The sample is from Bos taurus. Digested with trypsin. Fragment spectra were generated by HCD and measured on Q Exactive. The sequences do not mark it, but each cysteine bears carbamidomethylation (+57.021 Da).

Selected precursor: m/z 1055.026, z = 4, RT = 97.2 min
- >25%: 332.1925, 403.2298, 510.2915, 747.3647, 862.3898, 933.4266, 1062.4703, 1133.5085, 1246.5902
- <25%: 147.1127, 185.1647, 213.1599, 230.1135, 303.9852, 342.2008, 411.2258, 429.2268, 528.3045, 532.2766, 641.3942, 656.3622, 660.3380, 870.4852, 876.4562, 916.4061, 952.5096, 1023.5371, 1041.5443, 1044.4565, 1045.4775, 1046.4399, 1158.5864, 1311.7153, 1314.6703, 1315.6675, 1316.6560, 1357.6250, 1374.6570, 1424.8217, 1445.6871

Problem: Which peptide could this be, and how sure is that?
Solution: LVESVIQTAVDRLGSTEETATDVQTQAQLAEADSQEAGQK, confident, 99%

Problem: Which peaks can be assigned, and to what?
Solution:
147.11  y1
185.16  a2
213.16  b2
230.11  int. QT
332.19  y3
342.20  b3
403.23  y4
411.23  b4-H2O
429.23  b4
510.29  b5-H2O
528.30  b5
532.28  y5
641.39  b6
656.36  b12²⁺
660.34  y6
747.36  y7
862.39  y8
870.49  b8
916.41  y9-NH3
933.43  y9
1041.54  b20-H2O²⁺
1044.46  y10-H2O
1062.47  y10
1133.51  y11
1158.59  b22²⁺
1246.59  y12
1311.72  b12
1357.63  y13-NH3
1374.66  y13
1424.82  b13
1445.69  y14

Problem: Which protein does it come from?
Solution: A-kinase anchoring protein 12 (AKAP12, A0A3Q1MSB2), residues 1512 to 1551.